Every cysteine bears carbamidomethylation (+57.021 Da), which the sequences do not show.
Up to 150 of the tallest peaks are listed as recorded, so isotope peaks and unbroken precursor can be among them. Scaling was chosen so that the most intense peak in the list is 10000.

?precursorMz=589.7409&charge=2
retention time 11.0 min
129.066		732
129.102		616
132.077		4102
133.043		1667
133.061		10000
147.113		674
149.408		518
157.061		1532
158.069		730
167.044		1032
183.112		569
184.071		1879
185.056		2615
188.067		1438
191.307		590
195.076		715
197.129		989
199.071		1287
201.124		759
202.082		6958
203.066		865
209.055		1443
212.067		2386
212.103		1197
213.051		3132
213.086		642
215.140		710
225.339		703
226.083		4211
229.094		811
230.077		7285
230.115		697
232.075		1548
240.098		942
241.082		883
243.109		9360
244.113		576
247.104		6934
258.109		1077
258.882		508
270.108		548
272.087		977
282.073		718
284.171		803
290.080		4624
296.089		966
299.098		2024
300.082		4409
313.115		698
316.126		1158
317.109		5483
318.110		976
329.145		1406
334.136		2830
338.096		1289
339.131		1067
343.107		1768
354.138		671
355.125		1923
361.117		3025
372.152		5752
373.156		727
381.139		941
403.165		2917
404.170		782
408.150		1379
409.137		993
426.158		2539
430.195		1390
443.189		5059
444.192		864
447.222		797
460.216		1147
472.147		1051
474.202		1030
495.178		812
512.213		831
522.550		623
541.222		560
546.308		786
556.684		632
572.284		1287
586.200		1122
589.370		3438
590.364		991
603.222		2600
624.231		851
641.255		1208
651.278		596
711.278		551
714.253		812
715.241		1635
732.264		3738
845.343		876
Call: NQEACELSNN
How sure: confident, 99%
Molecular formula: C44H71N15O21S | Theoretical neutral mass: 1177.4670 Da | Precursor error: +0.2 ppm | Bond coverage: 8 of 9 | Protein match: Apolipoprotein M (APOM, O95445)
Matched peaks: imm. C(cam) (133.043) | y1 (133.061) | internal LS-H2O (183.112) | internal SN-H2O (184.071) | internal LS (201.124) | internal SN (202.082) | b2-NH3 (226.083) | y2-H2O (229.094) | y2-NH3 (230.077) | internal QE-CO (230.115) | internal AC (232.075) | internal QE-H2O (240.098) | b2 (243.109) | b2 isotope (244.113) | y2 (247.104) | internal QE (258.109) | internal CE (290.080) | y3-H2O (316.126) | y3-NH3 (317.109) | y3-NH3 isotope (318.110) | internal QEA (329.145) | y3 (334.136) | internal EAC-H2O (343.107) | b3-H2O (354.138) | b3-NH3 (355.125) | internal EAC (361.117) | b3 (372.152) | b3 isotope (373.156) | internal CEL (403.165) | internal CEL isotope (404.170) | b4-NH3 (426.158) | y4-NH3 (430.195) | b4 (443.189) | b4 isotope (444.192) | y4 (447.222) | internal ACEL (474.202) | b5 (603.222) | b6-H2O (714.253) | b6-NH3 (715.241) | b6 (732.264) | b7 (845.343)

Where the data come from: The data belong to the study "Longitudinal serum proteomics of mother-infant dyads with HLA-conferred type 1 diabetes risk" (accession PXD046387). The sample originates from Homo sapiens. Recorded for this sample: material: serum; clinical group: HLA-conferred type 1 diabetes risk; time: time of delivery. Digest: trypsin. Fragmentation: HCD; instrument: Q Exactive HF.